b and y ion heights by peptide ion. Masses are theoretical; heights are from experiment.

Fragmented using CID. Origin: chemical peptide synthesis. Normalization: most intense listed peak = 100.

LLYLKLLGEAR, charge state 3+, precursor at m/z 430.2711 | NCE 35
m=227.175 i=10 (b2)
m=246.156 i=2 (y2)
m=393.745 i=2 (y7^2)
m=450.287 i=3 (y8^2)
m=531.819 i=100 (y9^2)
m=588.361 i=5 (y10^2)

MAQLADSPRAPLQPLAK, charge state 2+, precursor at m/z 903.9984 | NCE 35
m=331.143 i=9 (b3)
m=428.287 i=42 (y4)
m=444.228 i=4 (b4)
m=515.265 i=6 (b5)
m=556.345 i=2 (y5)
m=589.356 i=21 (y11^2)
m=626.329 i=2 (b12^2)
m=630.292 i=9 (b6)
m=646.870 i=3 (y12^2)
m=682.388 i=4 (y13^2)
m=690.359 i=11 (b13^2)
m=717.324 i=5 (b7)
m=738.885 i=17 (b14^2)
m=766.482 i=12 (y7)
m=795.427 i=6 (b15^2)
m=802.960 i=10 (y15^2)
m=830.946 i=13 (b16^2)
m=837.519 i=7 (y8)
m=838.478 i=8 (y16^2)
m=970.477 i=6 (b9)
m=993.620 i=2 (y9)
m=1041.515 i=17 (b10)
m=1090.673 i=21 (y10)
m=1138.567 i=1 (b11)
m=1177.705 i=53 (y11)
m=1251.651 i=15 (b12)
m=1292.732 i=17 (y12)
m=1363.769 i=14 (y13)
m=1379.710 i=100 (b13)
m=1476.763 i=5 (b14)
m=1589.847 i=9 (b15)
m=1660.884 i=6 (b16)

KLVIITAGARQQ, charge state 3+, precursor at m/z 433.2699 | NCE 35
m=147.076 i=10 (y1)
m=251.640 i=6 (y4^2)
m=275.135 i=6 (y2)
m=280.151 i=30 (y5^2)
m=284.215 i=3 (b5^2)
m=315.670 i=37 (y6^2)
m=334.739 i=21 (b6^2)
m=341.255 i=4 (b3)
m=366.193 i=38 (y7^2)
m=370.257 i=31 (b7^2)
m=398.768 i=46 (b8^2)
m=422.735 i=11 (y8^2)
m=454.339 i=10 (b4)
m=479.277 i=3 (y9^2)
m=502.273 i=27 (y4)
m=512.337 i=30 (b10^2)
m=528.812 i=10 (y10^2)
m=559.295 i=100 (y5)
m=567.423 i=34 (b5)
m=576.367 i=62 (b11^2)
m=585.354 i=10 (y11^2)
m=630.332 i=17 (y6)
m=668.471 i=28 (b6)
m=731.379 i=3 (y7)
m=739.508 i=11 (b7)
m=796.529 i=4 (b8)

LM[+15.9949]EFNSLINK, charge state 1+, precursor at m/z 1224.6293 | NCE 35
m=374.240 i=7 (y3)
m=390.169 i=9 (b3)
m=487.324 i=23 (y4)
m=537.238 i=13 (b4)
m=574.356 i=48 (y5)
m=651.281 i=18 (b5)
m=688.399 i=39 (y6)
m=738.313 i=21 (b6)
m=835.467 i=66 (y7)
m=851.397 i=48 (b7)
m=964.481 i=100 (b8)
m=1078.524 i=18 (b9)
m=1111.545 i=4 (y9)

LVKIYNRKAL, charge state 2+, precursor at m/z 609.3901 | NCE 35
m=213.160 i=2 (b2)
m=331.234 i=2 (y3)
m=341.255 i=5 (b3)
m=439.266 i=2 (y7^2)
m=444.277 i=1 (b7^2)
m=454.339 i=24 (b4)
m=487.335 i=4 (y4)
m=503.314 i=100 (y8^2)
m=508.324 i=32 (b8^2)
m=543.843 i=50 (b9^2)
m=552.848 i=34 (y9^2)
m=601.378 i=48 (y5)
m=617.402 i=2 (b5)
m=764.441 i=53 (y6)
m=877.525 i=43 (y7)
m=887.546 i=4 (b7)
m=1005.620 i=14 (y8)
m=1015.641 i=1 (b8)